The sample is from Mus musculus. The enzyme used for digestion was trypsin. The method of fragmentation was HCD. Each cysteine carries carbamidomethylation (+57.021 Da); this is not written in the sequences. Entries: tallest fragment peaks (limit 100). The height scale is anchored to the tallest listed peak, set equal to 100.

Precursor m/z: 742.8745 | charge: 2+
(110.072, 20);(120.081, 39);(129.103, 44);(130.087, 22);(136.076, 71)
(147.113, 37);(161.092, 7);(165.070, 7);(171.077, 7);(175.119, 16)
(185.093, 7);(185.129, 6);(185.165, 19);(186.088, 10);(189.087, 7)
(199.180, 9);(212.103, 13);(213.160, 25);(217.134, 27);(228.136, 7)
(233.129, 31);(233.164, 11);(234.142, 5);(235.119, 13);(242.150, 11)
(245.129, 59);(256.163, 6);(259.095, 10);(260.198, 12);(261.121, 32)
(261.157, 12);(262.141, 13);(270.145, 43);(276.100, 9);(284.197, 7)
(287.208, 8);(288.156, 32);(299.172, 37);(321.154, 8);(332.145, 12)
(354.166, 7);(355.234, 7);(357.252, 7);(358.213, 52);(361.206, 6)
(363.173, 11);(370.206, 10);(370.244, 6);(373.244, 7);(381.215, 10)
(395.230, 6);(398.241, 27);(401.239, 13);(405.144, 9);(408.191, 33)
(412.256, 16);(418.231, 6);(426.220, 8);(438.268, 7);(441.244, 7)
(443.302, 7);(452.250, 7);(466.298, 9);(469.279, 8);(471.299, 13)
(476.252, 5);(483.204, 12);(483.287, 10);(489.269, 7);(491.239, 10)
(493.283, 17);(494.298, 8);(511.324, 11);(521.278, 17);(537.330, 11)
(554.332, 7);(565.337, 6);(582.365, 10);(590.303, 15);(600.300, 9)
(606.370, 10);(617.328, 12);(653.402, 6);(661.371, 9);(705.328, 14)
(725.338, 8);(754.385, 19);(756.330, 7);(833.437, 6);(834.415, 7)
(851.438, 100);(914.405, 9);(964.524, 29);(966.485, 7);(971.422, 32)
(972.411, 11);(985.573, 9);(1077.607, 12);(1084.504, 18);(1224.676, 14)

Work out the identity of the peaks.
y1 +K at 147.113; y2 +S at 234.142; y3 +F at 381.215; y4 +A at 452.250; y7 +GSC at 756.330; y9 +GT at 914.405; y10 +G at 971.422; y11 +I at 1084.504; b2 +TS at 189.087; b3 +V at 288.156; b4 +I at 401.239; y1-H2O at 129.103; y1-NH3 at 130.087; y12-H2O++ at 590.303; b2-H2O at 171.077; b3-H2O at 270.145; a2 at 161.092; a4 at 373.244; F immonium at 120.081

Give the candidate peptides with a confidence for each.
TSVIIGGTGSCAFSK
Chance of being right: 99%
Other possibilities: none in contention

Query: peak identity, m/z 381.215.
The peak at m/z 381.215 belongs to y3, i.e. the last 3 residues (FSK), charge 1+.

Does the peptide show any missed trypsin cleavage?
None.